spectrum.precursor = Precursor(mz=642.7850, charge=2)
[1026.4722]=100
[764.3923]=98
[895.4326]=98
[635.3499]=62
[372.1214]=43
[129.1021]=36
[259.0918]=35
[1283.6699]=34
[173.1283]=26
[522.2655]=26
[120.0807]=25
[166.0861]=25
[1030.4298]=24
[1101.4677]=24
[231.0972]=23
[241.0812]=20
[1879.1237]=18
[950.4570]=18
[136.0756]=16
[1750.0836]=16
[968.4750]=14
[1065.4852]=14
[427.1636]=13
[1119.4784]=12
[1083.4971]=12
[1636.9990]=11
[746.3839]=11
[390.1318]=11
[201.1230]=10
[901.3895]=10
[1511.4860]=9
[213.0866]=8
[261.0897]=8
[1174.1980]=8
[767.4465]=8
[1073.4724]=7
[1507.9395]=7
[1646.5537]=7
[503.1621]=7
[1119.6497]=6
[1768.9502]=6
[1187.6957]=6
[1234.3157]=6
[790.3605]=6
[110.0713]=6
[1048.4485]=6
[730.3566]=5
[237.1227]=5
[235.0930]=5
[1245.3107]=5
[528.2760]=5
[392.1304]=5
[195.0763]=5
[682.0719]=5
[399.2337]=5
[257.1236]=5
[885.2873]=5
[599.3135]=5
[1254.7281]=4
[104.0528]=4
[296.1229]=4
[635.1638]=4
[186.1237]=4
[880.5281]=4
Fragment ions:
y1 +F: 166.09
y2 +A: 237.12
y4 +RE: 522.27
y5 +L: 635.35
y6 +E: 764.39
y7 +M: 895.43
y8 +M: 1026.47
b2 +EE: 259.09
b3 +M: 390.13
b8: 1048.45
b9 +A: 1119.48
y6-H2O: 746.38
b2-H2O: 241.08
b3-H2O: 372.12
b4-H2O: 503.16
b7-H2O: 901.39
b8-H2O: 1030.43
b9-H2O: 1101.47
a2: 231.10
int. EM: 261.09
int. EMM: 392.13
int. ELR: 399.23
int. ELRE: 528.28
Imm-M: 104.05
Imm-F: 120.08
ID: EEMMELREAF (high)
Calculated monoisotopic mass: 1283.5526 Da
Error: +2.2 ppm
Explained intensity: 64%
Backbone bonds with an ion: 7 of 9
Protein: Plastin-2 (LCP1, P13796)
Location: 9-18
Species: Homo sapiens
Precursor neutral mass: 1283.555 Da

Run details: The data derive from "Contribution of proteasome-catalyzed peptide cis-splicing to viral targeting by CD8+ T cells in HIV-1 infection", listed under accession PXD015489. Sample species: Homo sapiens. Sample details: strain: C8166; material: T cell line cells; treatment: uninfected; extract: HLA class I-bound peptides (W6/32 immunoprecipitation). Data were acquired on peptides that had not been treated with a protease. For these measurements the instrument was Orbitrap Fusion Lumos.